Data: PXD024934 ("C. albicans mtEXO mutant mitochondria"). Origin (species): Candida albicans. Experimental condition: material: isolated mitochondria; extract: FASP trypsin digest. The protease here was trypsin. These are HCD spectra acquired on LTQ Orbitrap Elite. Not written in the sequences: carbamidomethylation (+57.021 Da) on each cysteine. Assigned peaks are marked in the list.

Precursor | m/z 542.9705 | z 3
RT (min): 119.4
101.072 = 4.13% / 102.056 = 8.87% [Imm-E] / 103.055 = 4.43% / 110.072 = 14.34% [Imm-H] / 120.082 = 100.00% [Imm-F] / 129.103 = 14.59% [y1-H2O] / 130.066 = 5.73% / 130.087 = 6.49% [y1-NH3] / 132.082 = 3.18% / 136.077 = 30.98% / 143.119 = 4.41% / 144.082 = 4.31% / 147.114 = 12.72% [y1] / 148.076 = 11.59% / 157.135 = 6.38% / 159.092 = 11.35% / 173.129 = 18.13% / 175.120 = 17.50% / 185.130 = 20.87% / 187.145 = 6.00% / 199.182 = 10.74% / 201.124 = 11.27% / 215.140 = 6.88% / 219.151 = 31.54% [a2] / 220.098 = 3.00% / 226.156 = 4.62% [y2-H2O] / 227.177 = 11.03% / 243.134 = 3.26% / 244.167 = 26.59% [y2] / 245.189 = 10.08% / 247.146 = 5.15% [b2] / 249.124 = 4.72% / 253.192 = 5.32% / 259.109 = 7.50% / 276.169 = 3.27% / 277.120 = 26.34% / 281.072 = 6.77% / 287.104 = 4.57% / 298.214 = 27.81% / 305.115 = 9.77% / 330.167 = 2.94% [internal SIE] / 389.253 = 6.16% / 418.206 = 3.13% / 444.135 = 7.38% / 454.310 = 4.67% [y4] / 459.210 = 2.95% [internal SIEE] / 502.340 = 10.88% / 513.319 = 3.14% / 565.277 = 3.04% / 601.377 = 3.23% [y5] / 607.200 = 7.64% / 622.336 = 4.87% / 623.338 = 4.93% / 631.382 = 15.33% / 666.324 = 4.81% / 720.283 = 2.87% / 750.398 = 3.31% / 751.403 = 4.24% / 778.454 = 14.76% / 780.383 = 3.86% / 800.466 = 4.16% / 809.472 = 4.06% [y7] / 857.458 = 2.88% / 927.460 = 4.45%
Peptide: FVSIEELHAFPLPK, 90%
Chemical formula: C79H119N17O20
Monoisotopic mass: 1625.8817 Da
Error: +4.9 ppm
Bond coverage: 6 of 13
Source protein: ESCRT-I subunit protein (CAALFM_C303430CA, Q5AEC8)
Organism: Candida albicans
Neutral mass: 1625.890 Da